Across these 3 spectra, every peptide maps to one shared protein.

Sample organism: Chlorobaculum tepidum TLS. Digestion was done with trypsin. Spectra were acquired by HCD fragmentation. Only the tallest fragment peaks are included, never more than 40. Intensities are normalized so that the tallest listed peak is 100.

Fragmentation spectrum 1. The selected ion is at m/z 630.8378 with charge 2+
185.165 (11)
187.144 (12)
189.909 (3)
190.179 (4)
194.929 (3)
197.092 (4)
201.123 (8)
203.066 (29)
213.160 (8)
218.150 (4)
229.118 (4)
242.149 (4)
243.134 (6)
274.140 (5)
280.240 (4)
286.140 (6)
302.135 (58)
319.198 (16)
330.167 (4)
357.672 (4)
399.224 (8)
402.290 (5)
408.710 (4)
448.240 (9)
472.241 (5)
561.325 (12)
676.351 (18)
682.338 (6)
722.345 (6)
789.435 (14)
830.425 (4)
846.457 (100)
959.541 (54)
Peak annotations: y2+ +AK at 218.150, y3+ +T at 319.198, y4+ +E at 448.240, y5+ +L at 561.325, y6+ +D at 676.351, y7+ +L at 789.435, y8+ +G at 846.457, y9+ +L at 959.541, b2+ +SD at 203.066, b3+ +V at 302.135, b5+ +LG at 472.241, y2-NH3+ at 201.123, y6-NH3++ at 330.167, b7-H2O+ at 682.338, a3+ at 274.140, VL-CO internal at 185.165, VL internal at 213.160, LD internal at 229.118, LE internal at 243.134, GLD internal at 286.140, LGLD internal at 399.224
Interpretation: SDVLGLDLETAK
Certainty: 0.99

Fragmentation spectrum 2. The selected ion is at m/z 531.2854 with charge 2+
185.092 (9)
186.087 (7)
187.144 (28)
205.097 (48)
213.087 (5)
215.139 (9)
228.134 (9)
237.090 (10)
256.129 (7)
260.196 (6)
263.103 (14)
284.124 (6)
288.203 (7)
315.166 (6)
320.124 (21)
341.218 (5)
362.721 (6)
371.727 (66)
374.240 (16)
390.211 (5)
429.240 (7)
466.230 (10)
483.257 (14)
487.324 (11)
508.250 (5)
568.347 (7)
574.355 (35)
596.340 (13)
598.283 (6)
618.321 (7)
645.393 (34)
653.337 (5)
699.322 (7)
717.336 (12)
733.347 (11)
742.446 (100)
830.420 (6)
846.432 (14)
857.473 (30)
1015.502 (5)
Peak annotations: y2+ +IK at 260.196, y3+ +N at 374.240, y4+ +L at 487.324, y5+ +S at 574.355, y6+ +A at 645.393, y7+ +P at 742.446, y7++ at 371.727, y8+ +D at 857.473, y8++ at 429.240, b2+ +GF at 205.097, b3+ +D at 320.124, y7-H2O++ at 362.721, DP-CO internal at 185.092, DP internal at 213.087, LN internal at 228.134, PAS internal at 256.129, FD internal at 263.103, DPA internal at 284.124, SLN internal at 315.166, LNI internal at 341.218, PASLN internal at 483.257, PASLNI internal at 596.340
Interpretation: GFDPASLNIK
Certainty: 0.99

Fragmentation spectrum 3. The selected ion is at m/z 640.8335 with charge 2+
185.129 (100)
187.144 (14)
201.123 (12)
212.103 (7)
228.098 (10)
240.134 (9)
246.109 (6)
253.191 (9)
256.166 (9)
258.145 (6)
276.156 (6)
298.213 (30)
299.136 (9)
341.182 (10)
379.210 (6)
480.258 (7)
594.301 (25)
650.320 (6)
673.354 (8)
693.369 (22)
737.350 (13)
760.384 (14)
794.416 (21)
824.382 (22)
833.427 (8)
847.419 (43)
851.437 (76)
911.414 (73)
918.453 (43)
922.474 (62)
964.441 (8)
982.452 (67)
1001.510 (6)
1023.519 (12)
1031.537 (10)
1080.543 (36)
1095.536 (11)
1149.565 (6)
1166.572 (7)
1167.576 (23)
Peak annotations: y3+ +FGR at 379.210, y4+ +T at 480.258, y5+ +N at 594.301, y6+ +V at 693.369, y7+ +T at 794.416, y8+ +G at 851.437, y9+ +A at 922.474, y10+ +T at 1023.519, y11+ +G at 1080.543, y12+ +S at 1167.576, b2+ +LS at 201.123, b3+ +G at 258.145, y8-H2O+ at 833.427, y12-H2O+ at 1149.565, b3-H2O+ at 240.134, b4-H2O+ at 341.182, SGT-H2O internal at 228.098, SGT internal at 246.109
Interpretation: LSGTAGTVNTFGR
Certainty: 0.99
Probable second peptide in the scan: LAIASSSNM(ox)LEK, charge 2, m/z 640.33; its peaks: b2+ at 185.129, y2+ at 276.156, b3+ at 298.213, y5+ at 650.320, y6+ at 737.350, y7+ at 824.382, y8+ at 911.414, y9+ at 982.452, y10+ at 1095.536, y11+ at 1166.572

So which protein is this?
Translocation and assembly module TamB C-terminal domain-containing protein (CT0208, Q8KFW2).